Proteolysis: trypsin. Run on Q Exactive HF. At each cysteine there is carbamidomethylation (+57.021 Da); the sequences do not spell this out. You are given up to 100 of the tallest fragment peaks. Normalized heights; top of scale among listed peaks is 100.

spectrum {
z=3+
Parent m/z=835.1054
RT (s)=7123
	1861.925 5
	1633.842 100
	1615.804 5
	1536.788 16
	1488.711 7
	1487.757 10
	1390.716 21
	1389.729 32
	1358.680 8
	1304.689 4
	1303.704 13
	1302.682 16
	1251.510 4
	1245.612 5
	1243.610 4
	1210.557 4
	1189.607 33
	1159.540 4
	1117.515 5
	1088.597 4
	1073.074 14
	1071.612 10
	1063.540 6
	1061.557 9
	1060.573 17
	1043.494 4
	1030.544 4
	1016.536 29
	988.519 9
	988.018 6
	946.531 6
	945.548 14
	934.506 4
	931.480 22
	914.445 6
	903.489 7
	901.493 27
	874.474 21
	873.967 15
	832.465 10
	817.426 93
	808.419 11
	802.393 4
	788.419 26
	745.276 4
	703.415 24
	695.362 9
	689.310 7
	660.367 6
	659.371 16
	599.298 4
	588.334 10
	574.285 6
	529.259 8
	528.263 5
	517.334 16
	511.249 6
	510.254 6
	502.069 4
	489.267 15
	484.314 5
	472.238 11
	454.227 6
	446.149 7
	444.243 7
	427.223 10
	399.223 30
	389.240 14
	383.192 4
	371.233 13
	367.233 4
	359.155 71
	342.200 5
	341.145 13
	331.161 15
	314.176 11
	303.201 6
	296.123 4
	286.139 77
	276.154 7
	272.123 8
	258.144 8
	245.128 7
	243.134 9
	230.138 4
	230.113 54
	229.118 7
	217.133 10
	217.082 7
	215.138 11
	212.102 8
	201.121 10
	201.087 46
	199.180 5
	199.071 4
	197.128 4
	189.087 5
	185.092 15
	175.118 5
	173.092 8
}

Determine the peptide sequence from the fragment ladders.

In neutral form, the 3+ precursor at m/z 835.1054 has a mass of 2502.294 Da.

The y ladder begins at 19.018 (water plus a proton) and is read from the C-terminus:
y2 276.154: +257.136 = a gap consistent with A + W, or E + K, or R + T
y3 389.240: +113.086 = L/I
y4 517.334: +128.094 = K
y5 703.415: +186.081 = W
y6 832.465: +129.050 = E
y7 945.548: +113.083 = L/I
y8 1060.573: +115.025 = D
y9 1189.607: +129.034 = E
y10 1302.682: +113.075 = L/I
y11 1389.729: +87.047 = S
y12 1536.788: +147.059 = F
y13 1633.842: +97.054 = P
Last y -> MH+ (whole peptide): 869.46 = an open gap

Take a proton (1.007) as the start and read the b series from the N-terminus:
b? 230.113: +229.106 = a gap consistent with Q + T
b? 359.155: +129.042 = E
b? 472.238: +113.083 = L/I
b? 529.259: +57.021 = G

The complement of y 1633.842 lies 341.21 from b 529.259: an open gap

Result: <229.106>ELG<341.21>PFSLEDLEWKL<257.136>, incomplete where a mass is shown. L stands for leucine or isoleucine, which have the same mass.

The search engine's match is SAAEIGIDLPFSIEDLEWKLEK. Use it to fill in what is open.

229.106 = SAA (calculated 229.106)
341.21 = IDL (calculated 341.195)
257.136 = EK (calculated 257.138)
The whole peptide comes to 2502.289 Da, against 2502.294 measured.

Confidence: 0.99
Peaks accounted for: {"1633.84": "y13", "817.43": "y13²⁺", "286.14": "int(GID)", "359.16": "b4", "230.11": "b3", "201.09": "int(AE)", "1189.61": "y9", "1389.73": "y11", "399.22": "int(IGID)", "1016.54": "y17²⁺", "703.42": "y5", "931.48": "y15²⁺", "874.47": "y14²⁺+i", "1060.57": "y8", "1536.79": "y12", "517.33": "y4", "1302.68": "y10", "331.16": "a4", "873.97": "y14²⁺", "945.55": "y7", "389.24": "y3", "1073.07": "y18²⁺", "371.23": "y3-H2O", "341.15": "b4-H2O", "808.42": "y13-H2O²⁺", "472.24": "b5", "215.14": "int(EI-CO)", "201.12": "int(SI)", "217.13": "int(PF-CO)", "832.47": "y6", "243.13": "int(EI)", "695.36": "y11²⁺", "988.52": "y16²⁺+i", "212.10": "b3-H2O", "272.12": "int(AAE)", "258.14": "y2-H2O", "173.09": "int(AE-CO)", "529.26": "b6", "245.13": "int(PF)", "276.15": "y2", "689.31": "int(PFSIED)", "444.24": "a5", "229.12": "int(ID)", "988.02": "y16²⁺", "511.25": "b6-H2O", "454.23": "b5-H2O", "574.29": "int(PFSIE)", "342.20": "int(IDL)", "1861.93": "y15"}